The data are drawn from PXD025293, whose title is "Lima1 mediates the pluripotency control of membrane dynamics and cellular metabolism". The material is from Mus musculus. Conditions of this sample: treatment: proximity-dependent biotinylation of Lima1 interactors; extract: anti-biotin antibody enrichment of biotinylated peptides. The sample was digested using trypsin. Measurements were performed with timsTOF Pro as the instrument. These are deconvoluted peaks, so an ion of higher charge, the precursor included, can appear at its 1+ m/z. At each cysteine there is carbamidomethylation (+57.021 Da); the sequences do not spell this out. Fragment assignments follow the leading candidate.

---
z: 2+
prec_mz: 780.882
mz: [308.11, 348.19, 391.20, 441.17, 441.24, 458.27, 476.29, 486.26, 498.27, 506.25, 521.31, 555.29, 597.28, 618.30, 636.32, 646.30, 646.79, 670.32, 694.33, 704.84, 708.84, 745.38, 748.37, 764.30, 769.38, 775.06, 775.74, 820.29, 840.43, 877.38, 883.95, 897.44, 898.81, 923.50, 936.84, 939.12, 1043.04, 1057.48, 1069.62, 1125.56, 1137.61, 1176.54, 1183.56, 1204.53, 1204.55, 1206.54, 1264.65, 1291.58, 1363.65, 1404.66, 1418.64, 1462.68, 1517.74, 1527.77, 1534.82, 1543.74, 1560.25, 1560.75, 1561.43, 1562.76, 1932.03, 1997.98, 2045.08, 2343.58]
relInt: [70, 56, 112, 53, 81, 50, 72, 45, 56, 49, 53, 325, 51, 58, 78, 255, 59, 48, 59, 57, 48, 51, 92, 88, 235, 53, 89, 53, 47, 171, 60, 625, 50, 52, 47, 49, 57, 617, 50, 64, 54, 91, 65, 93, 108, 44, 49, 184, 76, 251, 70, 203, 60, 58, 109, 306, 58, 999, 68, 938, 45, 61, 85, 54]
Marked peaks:
486.26	b5-18
498.27	y4
555.29	y5
646.30	y12^2+
694.33	y13-17^2+
769.38	y7
840.43	y8
897.44	y9
1057.48	y10
1204.55	y11
1291.58	y12
1404.66	y13
1560.75	precursor
Proposed peptide: VGLSFCGADVGGFFK [confident]
Modified residues: only the fixed ones
Elemental formula: C72H105N17O20S
Share of listed intensity explained: 45%
Backbone bonds with an ion: 9 of 14
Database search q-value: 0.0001
Species: Mus musculus